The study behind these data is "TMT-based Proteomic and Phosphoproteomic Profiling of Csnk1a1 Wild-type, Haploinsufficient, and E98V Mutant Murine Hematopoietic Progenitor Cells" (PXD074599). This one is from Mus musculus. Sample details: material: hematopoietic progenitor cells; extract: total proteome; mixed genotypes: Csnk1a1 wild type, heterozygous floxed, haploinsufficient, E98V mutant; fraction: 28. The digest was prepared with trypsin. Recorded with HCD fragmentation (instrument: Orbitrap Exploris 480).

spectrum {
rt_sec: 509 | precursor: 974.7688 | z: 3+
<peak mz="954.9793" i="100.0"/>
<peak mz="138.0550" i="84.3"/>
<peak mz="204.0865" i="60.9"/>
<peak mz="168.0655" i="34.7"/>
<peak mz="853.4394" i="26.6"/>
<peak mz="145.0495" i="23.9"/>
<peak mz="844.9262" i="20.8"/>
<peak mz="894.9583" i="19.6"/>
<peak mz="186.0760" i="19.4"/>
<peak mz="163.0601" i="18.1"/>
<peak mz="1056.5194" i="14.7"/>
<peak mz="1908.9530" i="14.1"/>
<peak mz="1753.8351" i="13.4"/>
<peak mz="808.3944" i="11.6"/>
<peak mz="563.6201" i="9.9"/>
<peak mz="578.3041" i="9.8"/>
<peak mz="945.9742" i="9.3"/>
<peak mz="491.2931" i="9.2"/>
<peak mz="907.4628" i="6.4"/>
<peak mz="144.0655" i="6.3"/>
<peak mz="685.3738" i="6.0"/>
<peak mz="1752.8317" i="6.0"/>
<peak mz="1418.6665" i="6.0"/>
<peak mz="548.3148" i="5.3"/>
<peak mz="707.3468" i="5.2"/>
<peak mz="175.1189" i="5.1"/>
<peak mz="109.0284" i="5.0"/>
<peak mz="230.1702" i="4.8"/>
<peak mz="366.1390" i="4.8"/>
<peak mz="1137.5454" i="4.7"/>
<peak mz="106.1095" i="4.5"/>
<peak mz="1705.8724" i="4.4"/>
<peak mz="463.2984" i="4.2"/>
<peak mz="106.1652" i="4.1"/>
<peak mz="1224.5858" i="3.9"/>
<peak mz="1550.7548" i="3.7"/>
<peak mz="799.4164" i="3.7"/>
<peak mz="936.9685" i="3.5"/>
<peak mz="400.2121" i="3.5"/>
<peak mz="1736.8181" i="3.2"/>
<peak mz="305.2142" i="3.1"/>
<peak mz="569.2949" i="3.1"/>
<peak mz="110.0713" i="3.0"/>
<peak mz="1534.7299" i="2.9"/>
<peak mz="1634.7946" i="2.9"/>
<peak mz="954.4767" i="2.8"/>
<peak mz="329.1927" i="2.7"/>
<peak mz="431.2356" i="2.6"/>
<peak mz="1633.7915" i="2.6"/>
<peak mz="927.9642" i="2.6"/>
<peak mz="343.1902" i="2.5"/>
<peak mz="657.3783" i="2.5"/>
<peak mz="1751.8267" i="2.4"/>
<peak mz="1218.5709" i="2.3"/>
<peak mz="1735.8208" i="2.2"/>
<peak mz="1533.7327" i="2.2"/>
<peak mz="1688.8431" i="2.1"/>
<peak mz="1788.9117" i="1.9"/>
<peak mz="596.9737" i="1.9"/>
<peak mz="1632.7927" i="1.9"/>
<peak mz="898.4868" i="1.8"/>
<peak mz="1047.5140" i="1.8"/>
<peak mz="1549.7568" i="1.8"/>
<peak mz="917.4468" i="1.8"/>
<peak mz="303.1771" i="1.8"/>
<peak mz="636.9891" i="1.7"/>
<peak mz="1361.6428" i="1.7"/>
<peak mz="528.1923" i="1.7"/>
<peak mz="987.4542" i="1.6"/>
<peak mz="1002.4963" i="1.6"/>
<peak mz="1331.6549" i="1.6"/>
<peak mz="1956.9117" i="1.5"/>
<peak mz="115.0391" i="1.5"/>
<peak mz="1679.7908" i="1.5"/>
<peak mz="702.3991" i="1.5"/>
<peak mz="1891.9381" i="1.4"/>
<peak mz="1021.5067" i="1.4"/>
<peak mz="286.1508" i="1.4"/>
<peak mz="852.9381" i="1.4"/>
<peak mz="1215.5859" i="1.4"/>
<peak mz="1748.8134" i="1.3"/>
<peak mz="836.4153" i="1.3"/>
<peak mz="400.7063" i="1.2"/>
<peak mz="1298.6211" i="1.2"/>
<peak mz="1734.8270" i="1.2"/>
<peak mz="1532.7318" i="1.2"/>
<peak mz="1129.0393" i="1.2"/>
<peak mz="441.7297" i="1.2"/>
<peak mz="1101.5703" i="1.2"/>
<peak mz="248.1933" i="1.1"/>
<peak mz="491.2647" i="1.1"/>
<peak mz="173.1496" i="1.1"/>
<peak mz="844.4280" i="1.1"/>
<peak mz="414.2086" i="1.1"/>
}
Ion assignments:
110.0713  immonium H
138.0550  HexNAc fragment
144.0655  HexNAc fragment
168.0655  HexNAc-2H2O
175.1189  y1
186.0760  HexNAc-H2O
204.0865  HexNAc
286.1508  y2-NH3
303.1771  y2
305.2142  cleaved tag
343.1902  b3++
366.1390  HexHexNAc
400.2121  b4++
414.2086  y3-NH3
431.2356  y3
463.2984  a1
491.2647  b6-H2O++
491.2931  b1
528.1923  Hex2HexNAc
548.3148  b2
569.2949  Y0+++
578.3041  y4
636.9891  Y1+++
657.3783  a3
685.3738  b3
707.3468  y5
799.4164  b4
808.3944  y6
853.4394  Y0++
898.4868  b5
907.4628  y7
954.9793  Y1++
1021.5067  y8
1056.5194  Y2++
1137.5454  Y3++
1215.5859  y10
1218.5709  Y4++
1705.8724  Y0
1908.9530  Y1
Interpretation: [+304.2071]-WGHN[+1216.4229]VTEFQQR
ID confidence: 0.90
Alternative assignments: -
Mass error: -1.4 ppm; Bonds covered: 10 of 10; Taxon: Mus musculus